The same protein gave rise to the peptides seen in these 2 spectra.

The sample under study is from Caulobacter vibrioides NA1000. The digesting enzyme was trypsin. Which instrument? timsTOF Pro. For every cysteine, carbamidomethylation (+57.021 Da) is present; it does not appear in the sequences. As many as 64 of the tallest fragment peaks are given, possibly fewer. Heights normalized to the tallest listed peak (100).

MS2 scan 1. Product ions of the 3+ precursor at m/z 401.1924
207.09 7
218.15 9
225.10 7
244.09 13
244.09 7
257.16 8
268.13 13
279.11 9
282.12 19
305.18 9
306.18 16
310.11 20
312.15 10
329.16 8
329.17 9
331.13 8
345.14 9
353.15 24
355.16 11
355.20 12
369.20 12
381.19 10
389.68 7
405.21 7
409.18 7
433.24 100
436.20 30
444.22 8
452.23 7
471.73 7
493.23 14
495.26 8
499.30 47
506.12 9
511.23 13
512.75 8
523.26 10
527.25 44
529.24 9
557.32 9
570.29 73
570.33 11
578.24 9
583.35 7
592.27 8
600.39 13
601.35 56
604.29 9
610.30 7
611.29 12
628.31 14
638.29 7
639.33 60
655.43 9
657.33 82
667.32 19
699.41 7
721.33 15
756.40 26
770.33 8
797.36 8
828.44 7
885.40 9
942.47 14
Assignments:
| m/z | ion |
|---|---|
| 305.18 | y3 +TGK |
| 433.24 | y5 +GA |
| 570.29 | y6 +H |
| 657.33 | y7 +S |
| 329.17 | y7++ |
| 756.40 | y8 +V |
| 942.47 | y10 +DA |
| 471.73 | y10++ |
| 639.33 | y7-H2O |
| 405.21 | y9-H2O++ |
| 527.25 | y12-NH3++ |
| 244.09 | internal GAD |
| 282.12 | internal SHG |
| 381.19 | internal VSHG |
Match: MGADAVSHGATGK (confident)

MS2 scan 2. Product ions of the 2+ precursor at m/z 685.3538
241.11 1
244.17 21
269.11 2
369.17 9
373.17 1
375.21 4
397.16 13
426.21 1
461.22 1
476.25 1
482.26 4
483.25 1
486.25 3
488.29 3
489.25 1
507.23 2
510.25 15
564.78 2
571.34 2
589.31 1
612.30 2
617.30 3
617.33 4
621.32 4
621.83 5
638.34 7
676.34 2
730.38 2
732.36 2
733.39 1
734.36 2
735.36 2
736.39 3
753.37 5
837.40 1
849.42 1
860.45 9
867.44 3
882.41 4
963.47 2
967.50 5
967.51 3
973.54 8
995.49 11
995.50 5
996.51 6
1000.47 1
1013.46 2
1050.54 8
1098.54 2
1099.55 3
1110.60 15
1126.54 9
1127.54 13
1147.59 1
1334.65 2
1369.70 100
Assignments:
| m/z | ion |
|---|---|
| 244.17 | y2 +PK |
| 375.21 | y3 +M |
| 488.29 | y4 +L |
| 617.33 | y5 +E |
| 732.36 | y6 +D |
| 860.45 | y7 +K |
| 973.54 | y8 +L |
| 1110.60 | y9 +H |
| 621.32 | y10++ +M |
| 397.16 | b4 |
| 510.25 | b5 +L |
| 638.34 | b6 +K |
| 753.37 | b7 +D |
| 882.41 | b8 +E |
| 995.49 | b9 +L |
| 1126.54 | b10 +M |
| 612.30 | b11++ +P |
| 735.36 | b7-H2O |
| 489.25 | b9-H2O++ |
| 369.17 | a4 |
| 482.26 | a5 |
| 967.50 | a9 |
| 1098.54 | a10 |
| 676.34 | precursor-H2O++ |
| 1369.70 | precursor |
| 241.11 | internal MH-CO |
| 269.11 | internal MH |
| 486.25 | internal LKDE |
| 621.83 | y10++ isotope |
Match: GAMHLKDELMPK (confident)

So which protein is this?
Argininosuccinate synthase (argG, B8GXL9).

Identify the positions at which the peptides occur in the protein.
MGADAVSHGATGK (114-126), GAMHLKDELMPK (303-314).

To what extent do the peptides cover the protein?
Residue count: 25 covered of 408 total (6%).